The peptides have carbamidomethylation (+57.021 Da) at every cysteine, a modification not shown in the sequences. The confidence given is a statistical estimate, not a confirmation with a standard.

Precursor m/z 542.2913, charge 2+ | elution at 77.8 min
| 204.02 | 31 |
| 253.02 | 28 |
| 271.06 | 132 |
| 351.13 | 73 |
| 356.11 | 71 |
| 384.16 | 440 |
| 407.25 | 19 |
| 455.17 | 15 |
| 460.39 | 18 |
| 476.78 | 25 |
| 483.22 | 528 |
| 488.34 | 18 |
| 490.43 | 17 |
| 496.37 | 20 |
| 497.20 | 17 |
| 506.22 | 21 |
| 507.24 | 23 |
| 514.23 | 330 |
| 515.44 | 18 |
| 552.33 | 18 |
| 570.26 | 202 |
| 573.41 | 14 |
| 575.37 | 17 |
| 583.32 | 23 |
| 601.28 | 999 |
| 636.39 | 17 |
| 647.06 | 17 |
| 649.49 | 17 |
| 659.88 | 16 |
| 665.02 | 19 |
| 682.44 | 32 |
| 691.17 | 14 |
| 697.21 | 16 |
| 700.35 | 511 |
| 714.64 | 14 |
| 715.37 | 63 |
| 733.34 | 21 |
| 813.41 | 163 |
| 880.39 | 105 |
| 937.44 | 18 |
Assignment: (+27.99)-LELVSYFGK
Confidence: 90%
Also possible: none found
PTMs: formylation on the N-terminus | Formula: C52H78N10O15 | Precursor mass error: +3.0 ppm | Cleavages seen: 7 of 8 | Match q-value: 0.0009 | Protein's organism: Mus musculus | Observed mass: 1082.568 Da
Peak annotations:
y2: 204.02
b2-H2O: 253.02
b2: 271.06
y3: 351.13
a3: 356.11
b3: 384.16
b4: 483.22
y4: 514.23
b5: 570.26
y5-H2O: 583.32
y5: 601.28
y6-H2O: 682.44
y6: 700.35
b6-H2O: 715.37
b6: 733.34
y7: 813.41
b7: 880.39
b8: 937.44

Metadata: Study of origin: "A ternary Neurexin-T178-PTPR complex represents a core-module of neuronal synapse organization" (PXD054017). Species in the dataset: Mus musculus and Rattus norvegicus. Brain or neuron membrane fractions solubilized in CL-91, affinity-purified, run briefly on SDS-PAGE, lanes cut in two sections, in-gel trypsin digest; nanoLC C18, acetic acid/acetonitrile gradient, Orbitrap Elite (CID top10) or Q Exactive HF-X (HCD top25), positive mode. Conditions of this sample: material: brain membrane fraction; treatment: affinity purification with anti-NRX1-3; method: Orbitrap Elite, CID top10. Proteins were proteolysed with trypsin. Fragmentation method: CID. Fragment m/z values are accurate only to about 0.5.